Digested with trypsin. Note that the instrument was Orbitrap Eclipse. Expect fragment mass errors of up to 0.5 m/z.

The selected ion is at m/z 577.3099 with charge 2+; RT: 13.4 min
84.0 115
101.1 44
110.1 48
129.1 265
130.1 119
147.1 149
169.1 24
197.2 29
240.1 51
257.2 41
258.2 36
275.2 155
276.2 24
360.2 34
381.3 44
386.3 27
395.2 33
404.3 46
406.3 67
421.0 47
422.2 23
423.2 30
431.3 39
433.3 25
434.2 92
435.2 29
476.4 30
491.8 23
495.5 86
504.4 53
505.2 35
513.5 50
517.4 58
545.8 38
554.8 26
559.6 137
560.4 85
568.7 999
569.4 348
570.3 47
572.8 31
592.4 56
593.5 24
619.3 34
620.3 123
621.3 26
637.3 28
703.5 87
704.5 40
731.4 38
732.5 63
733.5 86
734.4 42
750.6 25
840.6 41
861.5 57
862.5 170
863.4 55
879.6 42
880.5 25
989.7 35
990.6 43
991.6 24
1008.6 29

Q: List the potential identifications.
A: QGQHWLEKK
Estimated confidence: confident, 99%
Lower-ranked matches: nothing close

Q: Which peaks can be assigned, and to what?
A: {"101.1": "a1", "110.1": "Imm-H", "129.1": "y1-H2O", "147.1": "y1", "169.1": "b2-NH3", "257.2": "y2-H2O", "275.2": "y2", "386.3": "y3-H2O", "404.3": "y3", "433.3": "b4-H2O", "434.2": "b4-NH3", "435.2": "b4-NH3 isotope", "495.5": "b8-H2O 2+", "517.4": "y4", "568.7": "p-H2O 2+", "619.3": "b5-H2O", "620.3": "b5-NH3", "621.3": "b5-NH3 isotope", "637.3": "b5", "703.5": "y5", "704.5": "y5 isotope", "732.5": "b6-H2O", "733.5": "b6-NH3", "734.4": "b6-NH3 isotope", "750.6": "b6", "840.6": "y6", "861.5": "b7-H2O", "862.5": "b7-NH3", "863.4": "b7-NH3 isotope", "879.6": "b7", "880.5": "b7 isotope", "989.7": "b8-H2O", "990.6": "b8-NH3", "991.6": "b8-NH3 isotope", "1008.6": "y8-NH3"}

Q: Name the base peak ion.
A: The peak at m/z 568.7 is p-H2O 2+: the whole peptide after loss of water.

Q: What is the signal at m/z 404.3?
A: m/z 404.3 represents y3, namely the last 3 residues (EKK), charge 1+.